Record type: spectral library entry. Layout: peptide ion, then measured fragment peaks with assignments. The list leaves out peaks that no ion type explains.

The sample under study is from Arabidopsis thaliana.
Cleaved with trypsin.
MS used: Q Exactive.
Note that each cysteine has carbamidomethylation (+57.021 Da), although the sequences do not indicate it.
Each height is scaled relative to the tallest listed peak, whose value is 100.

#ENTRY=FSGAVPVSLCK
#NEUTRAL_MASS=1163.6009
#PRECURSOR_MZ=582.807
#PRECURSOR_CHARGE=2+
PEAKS
84.081(43) = immonium K-NH3
86.097(79) = immonium L/I
120.081(100) = immonium F
129.102(41) = y1-H2O
130.087(13) = y1-NH3
133.043(5) = immonium C(cam)
147.113(19) = y1
169.134(5) = internal-VP-CO
173.129(5) = internal-SL-CO
197.128(6) = internal-VP
201.124(18) = internal-SL
207.113(16) = a2
216.098(11) = internal-SGA
235.107(5) = b2
266.151(1) = internal-PVS-H2O
274.119(12) = b3-H2O
284.161(5) = internal-PVS
292.130(9) = b3
307.143(14) = y2
315.167(1) = internal-SGAV
335.171(4) = a4
363.164(5) = b4
403.205(8) = y3-NH3
420.228(1) = y3
507.260(12) = y4
703.381(25) = y6
END
Conf.: firm, 99%